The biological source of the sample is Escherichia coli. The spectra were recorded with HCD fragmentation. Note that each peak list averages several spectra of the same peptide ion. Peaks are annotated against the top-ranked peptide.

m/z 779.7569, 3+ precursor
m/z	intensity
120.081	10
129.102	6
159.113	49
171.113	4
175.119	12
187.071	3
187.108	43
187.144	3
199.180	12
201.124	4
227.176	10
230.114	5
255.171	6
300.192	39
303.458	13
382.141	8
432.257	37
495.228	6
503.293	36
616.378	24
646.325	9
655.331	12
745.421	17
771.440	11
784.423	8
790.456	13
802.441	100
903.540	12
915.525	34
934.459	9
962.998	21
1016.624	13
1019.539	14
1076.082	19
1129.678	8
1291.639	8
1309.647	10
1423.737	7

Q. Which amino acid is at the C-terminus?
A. R, that is, arginine.

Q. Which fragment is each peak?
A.
159.113 → a2
171.113 → internal IG
175.119 → y1
187.071 → internal GE
187.108 → b2
199.180 → internal LI-CO
201.124 → internal VT
227.176 → internal LI
230.114 → internal TQ
300.192 → b3
432.257 → y4
495.228 → internal TQQH
503.293 → y5
616.378 → y6
646.325 → b11-H2O 2+
655.331 → b11 2+
745.421 → y7
784.423 → y14 2+
802.441 → y8
915.525 → y9
962.998 → y17 2+
1019.539 → y18 2+
1076.082 → y19 2+
1291.639 → b11-H2O
1309.647 → b11

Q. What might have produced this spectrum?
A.
1. SVLITQQHWDTLIGELAGVTR [near certain]

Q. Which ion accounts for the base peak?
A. At m/z 802.441: y8, corresponding to the last 8 residues (GELAGVTR), charge 1+.

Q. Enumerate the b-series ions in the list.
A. b2, b3 and b11.

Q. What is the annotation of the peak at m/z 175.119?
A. Identity of m/z 175.119: y1 - the last residue (R), charge 1+.